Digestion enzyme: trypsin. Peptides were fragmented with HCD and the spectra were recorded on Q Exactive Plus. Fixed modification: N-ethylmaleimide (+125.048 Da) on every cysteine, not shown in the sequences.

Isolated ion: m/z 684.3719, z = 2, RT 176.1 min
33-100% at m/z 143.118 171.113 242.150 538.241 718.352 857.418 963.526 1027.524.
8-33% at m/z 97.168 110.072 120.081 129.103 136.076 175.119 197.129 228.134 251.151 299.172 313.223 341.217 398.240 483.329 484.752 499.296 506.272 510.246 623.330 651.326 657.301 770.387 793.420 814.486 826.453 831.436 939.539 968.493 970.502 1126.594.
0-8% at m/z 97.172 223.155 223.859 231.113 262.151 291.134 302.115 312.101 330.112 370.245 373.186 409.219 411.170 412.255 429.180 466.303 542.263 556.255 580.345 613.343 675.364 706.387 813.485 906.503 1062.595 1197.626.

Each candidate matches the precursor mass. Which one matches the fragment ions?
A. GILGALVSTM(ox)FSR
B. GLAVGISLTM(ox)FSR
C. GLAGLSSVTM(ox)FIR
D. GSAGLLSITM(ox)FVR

Result: B, GLAVGISLTM(ox)FSR.

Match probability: 99%
Identified fragments: imm. F = 120.081, a2 = 143.118, b2 = 171.113, y1 = 175.119, int AVG = 228.134, b3 = 242.150, y2 = 262.151, a4 = 313.223, b4 = 341.217, a5 = 370.245, b5 = 398.240, y3 = 409.219, y4-H2O = 538.241, y4 = 556.255, b7-H2O = 580.345, y5 = 657.301, precursor-H2O 2+ = 675.364, y6-CH4SO = 706.387, y6 = 770.387, y7-CH4SO = 793.420, y7 = 857.418, y8-CH4SO = 906.503, y9-CH4SO = 963.526, y8 = 970.502, y9 = 1027.524, y10-CH4SO = 1062.595, y10 = 1126.594, y11 = 1197.626